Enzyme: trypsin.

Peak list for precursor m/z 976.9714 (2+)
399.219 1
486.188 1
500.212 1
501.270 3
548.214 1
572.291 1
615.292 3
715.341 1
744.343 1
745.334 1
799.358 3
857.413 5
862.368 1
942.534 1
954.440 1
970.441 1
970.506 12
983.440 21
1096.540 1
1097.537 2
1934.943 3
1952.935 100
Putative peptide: PVTTTDELIPSGETSSYR (0.90)
Modified residues: none; Molecular formula: C83H133N21O33; Calculated mass: 1951.9375 Da; Mass error: -4.7 ppm; Intensity explained: 89%; Precursor neutral mass: 1951.928 Da; Order taken from the database: P1-T4, T5-D6, P10-S11, G12-R18
Ions assigned: precursor (1952.94) | y9 (983.44) | b9 (970.51) | b8 (857.41) | y7 (799.36) | b6 (615.29) | y10 isotope (1097.54) | b4 (399.22) | y10 (1096.54) | b7 (744.34)